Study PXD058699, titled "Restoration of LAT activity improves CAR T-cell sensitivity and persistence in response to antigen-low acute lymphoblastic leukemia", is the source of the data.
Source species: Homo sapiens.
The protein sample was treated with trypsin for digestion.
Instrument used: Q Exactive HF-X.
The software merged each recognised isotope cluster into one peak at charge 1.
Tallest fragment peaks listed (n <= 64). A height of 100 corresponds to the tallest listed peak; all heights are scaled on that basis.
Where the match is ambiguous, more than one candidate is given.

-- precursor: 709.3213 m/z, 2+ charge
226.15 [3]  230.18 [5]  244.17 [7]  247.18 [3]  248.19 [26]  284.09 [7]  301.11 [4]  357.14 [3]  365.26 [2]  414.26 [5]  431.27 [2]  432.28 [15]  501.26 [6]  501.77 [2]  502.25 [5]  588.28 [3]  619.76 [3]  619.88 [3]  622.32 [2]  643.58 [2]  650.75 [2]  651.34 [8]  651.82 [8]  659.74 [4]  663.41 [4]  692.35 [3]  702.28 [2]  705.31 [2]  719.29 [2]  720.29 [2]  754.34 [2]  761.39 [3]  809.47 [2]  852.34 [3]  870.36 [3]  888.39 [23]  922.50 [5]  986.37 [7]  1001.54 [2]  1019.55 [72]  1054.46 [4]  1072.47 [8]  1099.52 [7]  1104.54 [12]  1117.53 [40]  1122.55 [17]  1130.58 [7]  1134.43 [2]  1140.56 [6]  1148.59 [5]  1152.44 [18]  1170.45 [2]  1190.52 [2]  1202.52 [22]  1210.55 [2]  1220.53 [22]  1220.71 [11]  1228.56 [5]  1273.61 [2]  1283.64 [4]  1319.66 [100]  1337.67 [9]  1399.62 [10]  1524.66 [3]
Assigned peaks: y2 +PK(+4) = 248.19, y4 +PS = 432.28, y6 +R(+6)S(ph) = 761.39, y10 = 1117.53, b3 +GNE = 301.11, b9 = 986.37, b11 +PS = 1170.45, y2-H2O = 230.18, y4-H2O = 414.26, y6-H3PO4 = 663.41, y9-H3PO4 = 922.50, y10-H3PO4 = 1019.55, y10-H2O = 1099.52, y11-H3PO4 = 1148.59, y11-H2O = 1228.56, b3-NH3 = 284.09, b9-H3PO4 = 888.39, b11-H3PO4 = 1072.47, b11-H2O = 1152.44, int(PGSD) = 357.14
Best hit: GNEPGSDR(+6)S(ph)PSPK(+4) [0.98]
Chemical formula: C47[13C]6H83[2H]4N18O25P | Backbone bonds with an ion: 4 of 12 | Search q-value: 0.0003 | Protein match: Isoform 5 of Regulation of nuclear pre-mRNA domain-containing protein 2 (RPRD2, Q5VT52-5) | Protein's organism: Homo sapiens | Precursor neutral mass: 1416.628 Da